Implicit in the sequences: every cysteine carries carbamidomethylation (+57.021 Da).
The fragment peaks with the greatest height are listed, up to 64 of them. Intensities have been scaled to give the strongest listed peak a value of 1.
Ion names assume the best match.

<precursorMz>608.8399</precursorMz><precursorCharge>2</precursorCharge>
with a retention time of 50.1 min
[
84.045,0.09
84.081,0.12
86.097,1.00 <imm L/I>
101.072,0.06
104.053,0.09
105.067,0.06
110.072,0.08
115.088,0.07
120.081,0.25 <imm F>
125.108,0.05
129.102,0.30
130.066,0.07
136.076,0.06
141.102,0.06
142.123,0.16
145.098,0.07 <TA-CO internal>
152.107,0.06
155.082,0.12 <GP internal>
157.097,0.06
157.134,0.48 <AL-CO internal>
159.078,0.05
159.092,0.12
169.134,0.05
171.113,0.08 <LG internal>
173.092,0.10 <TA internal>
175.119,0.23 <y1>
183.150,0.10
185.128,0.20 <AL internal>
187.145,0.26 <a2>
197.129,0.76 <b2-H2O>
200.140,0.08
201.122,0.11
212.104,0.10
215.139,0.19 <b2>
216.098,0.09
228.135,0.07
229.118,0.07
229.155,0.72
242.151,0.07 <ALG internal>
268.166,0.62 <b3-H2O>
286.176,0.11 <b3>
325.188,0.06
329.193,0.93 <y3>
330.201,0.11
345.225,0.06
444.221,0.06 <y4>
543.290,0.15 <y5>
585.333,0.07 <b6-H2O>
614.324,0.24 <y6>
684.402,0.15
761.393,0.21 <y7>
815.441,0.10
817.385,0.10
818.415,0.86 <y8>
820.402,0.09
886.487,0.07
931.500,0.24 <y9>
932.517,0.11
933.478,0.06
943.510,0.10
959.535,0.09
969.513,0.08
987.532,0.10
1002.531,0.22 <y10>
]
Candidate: LTALGFAVDGPR - 0.99
Error: +3.3 ppm
Matched intensity: 64%
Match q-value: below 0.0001
Precursor neutral mass: 1215.665 Da

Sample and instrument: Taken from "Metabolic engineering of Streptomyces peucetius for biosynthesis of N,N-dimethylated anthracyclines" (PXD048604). Taxonomy: Streptomyces peucetius subsp. caesius. The protein sample was treated with trypsin for digestion. MS instrument: Q Exactive HF | fragmentation: HCD.